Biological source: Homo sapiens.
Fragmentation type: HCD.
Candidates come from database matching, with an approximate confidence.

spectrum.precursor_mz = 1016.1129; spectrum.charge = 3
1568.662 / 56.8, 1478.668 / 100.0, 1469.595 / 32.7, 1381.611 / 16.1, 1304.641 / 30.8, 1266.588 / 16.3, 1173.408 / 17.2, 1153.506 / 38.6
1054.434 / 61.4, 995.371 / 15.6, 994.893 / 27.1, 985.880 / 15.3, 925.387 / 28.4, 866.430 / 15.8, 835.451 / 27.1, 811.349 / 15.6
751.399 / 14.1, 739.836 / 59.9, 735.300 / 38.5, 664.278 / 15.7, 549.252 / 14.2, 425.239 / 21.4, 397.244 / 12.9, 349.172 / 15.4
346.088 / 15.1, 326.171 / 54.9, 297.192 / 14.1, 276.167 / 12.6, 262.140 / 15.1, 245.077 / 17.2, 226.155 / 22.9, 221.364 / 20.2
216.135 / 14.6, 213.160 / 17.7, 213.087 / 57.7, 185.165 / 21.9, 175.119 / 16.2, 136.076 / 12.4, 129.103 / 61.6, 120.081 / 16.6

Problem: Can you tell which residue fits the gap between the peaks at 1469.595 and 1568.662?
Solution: The spacing comes out at 99.067. That corresponds to valine (V), residue mass 99.068.

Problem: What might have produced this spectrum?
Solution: APKPEDIDEEDDDVPDLVENFDEASKN(+0.98)
Reliability: confident
Lower-ranked matches: none found

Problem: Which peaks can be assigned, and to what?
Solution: y13 (1478.668); y9 (1054.434); y13++ (739.836); internal PD (213.087); b14 (1568.662); internal PDL (326.171); y10 (1153.506); b13++ (735.300); b13 (1469.595); y8 (925.387); internal PK (226.155); internal LV-CO (185.165); internal VPDL (425.239); internal LV (213.160); internal ED (245.077); imm. F (120.081); y11 (1266.588); y12 (1381.611); b8 (866.430); y6 (664.278); y7 (811.349); y3 (349.172); y2 (262.140); internal DDD (346.088); internal SK (216.135); y5 (549.252); b7 (751.399); b3 (297.192)

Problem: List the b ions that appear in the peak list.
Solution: b3, b7, b8, b13 and b14.